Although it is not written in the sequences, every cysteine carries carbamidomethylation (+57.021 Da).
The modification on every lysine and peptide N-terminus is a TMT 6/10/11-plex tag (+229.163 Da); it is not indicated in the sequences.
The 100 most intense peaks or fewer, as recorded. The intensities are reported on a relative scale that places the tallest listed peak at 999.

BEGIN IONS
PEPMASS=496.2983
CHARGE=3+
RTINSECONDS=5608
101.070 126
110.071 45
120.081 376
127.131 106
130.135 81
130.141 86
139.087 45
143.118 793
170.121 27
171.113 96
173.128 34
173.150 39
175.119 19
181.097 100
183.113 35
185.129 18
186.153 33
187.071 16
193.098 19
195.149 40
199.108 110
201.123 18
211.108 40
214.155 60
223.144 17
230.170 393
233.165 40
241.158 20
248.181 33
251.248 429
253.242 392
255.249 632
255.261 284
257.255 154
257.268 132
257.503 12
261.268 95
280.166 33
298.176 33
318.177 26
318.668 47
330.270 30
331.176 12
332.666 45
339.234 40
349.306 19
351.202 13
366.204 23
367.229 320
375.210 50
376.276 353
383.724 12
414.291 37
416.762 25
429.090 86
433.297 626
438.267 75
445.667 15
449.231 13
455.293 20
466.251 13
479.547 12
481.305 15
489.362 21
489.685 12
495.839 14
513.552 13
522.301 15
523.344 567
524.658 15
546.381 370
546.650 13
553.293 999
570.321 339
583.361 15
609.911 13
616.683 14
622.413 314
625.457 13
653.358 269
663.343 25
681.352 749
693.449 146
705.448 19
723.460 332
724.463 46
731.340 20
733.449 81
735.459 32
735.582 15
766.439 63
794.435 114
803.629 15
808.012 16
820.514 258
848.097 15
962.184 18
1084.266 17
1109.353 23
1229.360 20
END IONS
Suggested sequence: HADQLFLGK
How sure: confident
Alternative assignments: -
Modified residues: only the fixed ones | Chemical formula: C63[13C]8H113N15[15N]2O17 | Theoretical neutral mass: 1485.8709 Da | Precursor error: +1.4 ppm | Bond coverage: 8 of 8 | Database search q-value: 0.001 | Protein's organism: Cyprinodon variegatus | Neutral mass: 1485.873 Da | Residues whose order the peaks leave open: none
Fragment assignments: 553.293 [b3], 681.352 [b4], 433.297 [y2], 230.170 [cleaved tag], 120.081 [Imm-F], 546.381 [y3], 376.276 [y1], 367.229 [b1], 653.358 [a4], 693.449 [y4], 101.070 [Imm-Q], 794.435 [b5], 127.131 [reporter], 130.141 [reporter], 130.135 [reporter], 438.267 [b2], 766.439 [a5], 110.071 [Imm-H], 332.666 [b4-NH3(2+)], 339.234 [a1], 663.343 [b4-H2O]

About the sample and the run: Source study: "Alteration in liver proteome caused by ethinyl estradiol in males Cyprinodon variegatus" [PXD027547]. Sample: Cyprinodon variegatus. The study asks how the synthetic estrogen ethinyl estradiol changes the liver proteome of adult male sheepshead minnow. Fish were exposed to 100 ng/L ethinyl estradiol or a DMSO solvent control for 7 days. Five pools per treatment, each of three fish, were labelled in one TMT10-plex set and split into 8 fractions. The sample: run type: fraction series; material: liver; sex: male; TMT mix: 5 ethinyl estradiol 100 ng/L pools and 5 solvent control (DMSO) pools; time: 7 days exposure. Protease used: trypsin. Instrument = LTQ Orbitrap Elite.